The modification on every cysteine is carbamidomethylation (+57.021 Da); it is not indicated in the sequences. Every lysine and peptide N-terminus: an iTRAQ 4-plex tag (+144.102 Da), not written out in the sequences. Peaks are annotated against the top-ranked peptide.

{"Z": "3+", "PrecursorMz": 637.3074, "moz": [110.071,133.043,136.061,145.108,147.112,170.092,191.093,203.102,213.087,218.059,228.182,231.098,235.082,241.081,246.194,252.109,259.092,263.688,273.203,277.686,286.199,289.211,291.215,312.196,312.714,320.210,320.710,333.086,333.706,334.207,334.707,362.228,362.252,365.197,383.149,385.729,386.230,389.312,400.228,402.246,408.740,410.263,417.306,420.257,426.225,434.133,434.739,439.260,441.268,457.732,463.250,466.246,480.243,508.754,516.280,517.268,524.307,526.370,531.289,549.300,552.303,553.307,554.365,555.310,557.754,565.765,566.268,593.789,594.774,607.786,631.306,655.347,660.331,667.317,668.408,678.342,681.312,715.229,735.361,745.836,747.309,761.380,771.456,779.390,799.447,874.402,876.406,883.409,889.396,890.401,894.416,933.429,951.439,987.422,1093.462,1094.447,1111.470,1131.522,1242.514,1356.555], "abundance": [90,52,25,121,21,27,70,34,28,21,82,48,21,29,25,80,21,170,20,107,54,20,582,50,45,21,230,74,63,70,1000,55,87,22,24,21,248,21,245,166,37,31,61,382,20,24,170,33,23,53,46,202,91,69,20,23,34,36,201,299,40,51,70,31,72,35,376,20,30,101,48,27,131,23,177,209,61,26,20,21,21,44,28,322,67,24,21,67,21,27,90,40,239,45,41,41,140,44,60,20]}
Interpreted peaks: Imm-H 110.071, Imm-C(cam) 133.043, whole tag 145.108, internal TE-CO 203.102, internal TE-H2O 213.087, internal CG 218.059, internal TE 231.098, internal EE-H2O 241.081, internal HN 252.109, internal EE 259.092, y1-H2O 273.203, b2(2+) 277.686, y1 291.215, internal CGD 333.086, b3(2+) 334.707, internal HNM 383.149, a1 389.312, b4(2+) 400.228, y2-H2O 402.246, b1 417.306, y2 420.257, internal CGDT 434.133, b5(2+) 480.243, b6(2+) 508.754, a2 526.370, y3-H2O 531.289, y3 549.300, b2 554.365, b7-NH3(2+) 557.754, b7(2+) 566.268, b8-H2O(2+) 607.786, parent-H2O(3+) 631.306, y4-H2O 660.331, b3 668.408, y4 678.342, b9(2+) 681.312, b10(2+) 745.836, y11(2+) 747.309, y5-H2O 761.380, a4 771.456, y5 779.390, b4 799.447, y6-H2O 876.406, y6 894.416, y7-H2O 933.429, y7 951.439, y8-H2O 1093.462, y8-NH3 1094.447, y8 1111.470, b7 1131.522, y9 1242.514, y10 1356.555
Peptide: KHNMCGDTEEEK, secure, 99%
Chemical formula: C69[13C]9H128N21[15N]3O27S2 | Error: -1.6 ppm | Cleavages seen: 11 of 11 | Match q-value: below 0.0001 | From protein: Glutathione S-transferase Mu 5 (Gstm5, P48774) | Location: 86-97 | Species: Mus musculus | Neutral mass: 1908.900 Da

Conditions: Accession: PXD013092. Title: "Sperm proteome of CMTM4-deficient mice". The sample material stems from Mus musculus. The sample: material: sperm; itraq mix: Cmtm4 knockout and wild type. The peptides result from digestion with trypsin. Which instrument? Q Exactive.